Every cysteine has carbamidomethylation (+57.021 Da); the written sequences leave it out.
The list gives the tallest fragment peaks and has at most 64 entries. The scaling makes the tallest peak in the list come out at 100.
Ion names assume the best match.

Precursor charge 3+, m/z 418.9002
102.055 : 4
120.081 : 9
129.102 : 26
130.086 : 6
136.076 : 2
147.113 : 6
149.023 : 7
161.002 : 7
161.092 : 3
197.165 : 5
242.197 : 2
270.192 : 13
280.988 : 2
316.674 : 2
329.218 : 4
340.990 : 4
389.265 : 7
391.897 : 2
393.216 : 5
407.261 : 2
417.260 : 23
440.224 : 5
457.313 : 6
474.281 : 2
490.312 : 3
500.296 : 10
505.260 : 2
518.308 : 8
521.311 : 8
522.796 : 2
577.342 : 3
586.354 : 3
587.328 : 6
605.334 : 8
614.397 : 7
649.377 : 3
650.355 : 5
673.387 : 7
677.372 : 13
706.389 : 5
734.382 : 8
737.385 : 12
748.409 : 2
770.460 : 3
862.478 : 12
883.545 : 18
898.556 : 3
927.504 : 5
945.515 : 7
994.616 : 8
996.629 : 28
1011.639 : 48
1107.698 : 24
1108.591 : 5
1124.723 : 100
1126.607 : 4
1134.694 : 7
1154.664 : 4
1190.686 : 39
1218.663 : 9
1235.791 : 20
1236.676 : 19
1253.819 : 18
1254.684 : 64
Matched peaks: y1 (147.113), y3 (393.216), y4 (521.311), y5 (650.355), y6 (737.385), b2 (270.192), b3 (417.260), b4 (518.308), b5 (605.334), b6 (734.382), b7 (862.478), b8²⁺ (505.260), y1-H2O (129.102), y1-NH3 (130.086), y3-CH4SO (329.218), y4-CH4SO (457.313), y5-CH4SO (586.354), y5-H2O²⁺ (316.674), y6-CH4SO (673.387), b4-H2O (500.296), b5-H2O (587.328), b8-CH4SO (945.515), a2 (242.197), a3 (389.265), a4 (490.312), a5 (577.342), a6 (706.389), precursor (1254.684), imm. E (102.055), imm. F (120.081)
Sequences that fit:
- RLFTSEKM(ox)VK	99%
Mods: oxidation on M8
Share of listed intensity explained: 40%
Bond coverage: 8 of 9
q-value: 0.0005
From protein: Abnormal spindle-like microcephaly-associated protein (ASPM, Q8IZT6)
Position in protein: 771-780
Protein's organism: Homo sapiens

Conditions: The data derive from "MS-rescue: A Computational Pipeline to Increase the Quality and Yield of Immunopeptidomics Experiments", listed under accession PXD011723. Sample species: Homo sapiens. Digestion protocol: none (no protease). MS instrument: Orbitrap Fusion Lumos.